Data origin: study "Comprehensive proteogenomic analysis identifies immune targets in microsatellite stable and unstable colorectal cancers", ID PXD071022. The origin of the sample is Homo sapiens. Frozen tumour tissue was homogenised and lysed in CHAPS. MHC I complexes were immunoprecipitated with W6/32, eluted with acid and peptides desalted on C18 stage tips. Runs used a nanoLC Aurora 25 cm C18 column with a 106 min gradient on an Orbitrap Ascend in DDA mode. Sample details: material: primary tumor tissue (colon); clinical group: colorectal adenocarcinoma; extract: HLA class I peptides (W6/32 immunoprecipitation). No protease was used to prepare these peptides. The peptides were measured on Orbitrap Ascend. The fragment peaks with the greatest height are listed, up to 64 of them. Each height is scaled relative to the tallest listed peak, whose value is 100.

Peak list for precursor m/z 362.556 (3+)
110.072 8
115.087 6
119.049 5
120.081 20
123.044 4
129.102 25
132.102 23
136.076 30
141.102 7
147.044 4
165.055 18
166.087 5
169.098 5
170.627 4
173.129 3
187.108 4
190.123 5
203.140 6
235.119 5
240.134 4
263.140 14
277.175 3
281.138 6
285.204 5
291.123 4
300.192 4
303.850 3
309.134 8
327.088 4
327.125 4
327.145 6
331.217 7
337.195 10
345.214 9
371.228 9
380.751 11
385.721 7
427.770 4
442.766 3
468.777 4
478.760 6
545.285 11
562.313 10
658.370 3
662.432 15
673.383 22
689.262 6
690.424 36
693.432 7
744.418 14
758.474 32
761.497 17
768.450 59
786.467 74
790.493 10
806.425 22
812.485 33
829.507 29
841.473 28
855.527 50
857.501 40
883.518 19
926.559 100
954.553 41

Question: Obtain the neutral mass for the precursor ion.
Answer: The expression (m/z − 1.00728) × 3 evaluates to 1084.646 Da.

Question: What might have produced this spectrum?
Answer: RKMEKLPAL 0.99

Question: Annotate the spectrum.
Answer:
- y(1), 132.10
- y(2), 203.14
- y(3), 300.19
- b(2), 285.20
- b(4), 545.29
- b(5), 673.38
- b(5)^2+, 337.20
- b(6), 786.47
- b(7), 883.52
- b(8), 954.55
- b(6)-H2O, 768.45
- b(8)-H2O^2+, 468.78
- a(6), 758.47
- a(7), 855.53
- a(8), 926.56
- internal EKL, 371.23

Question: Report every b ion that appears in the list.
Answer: b2, b4, b5, b6, b7 and b8.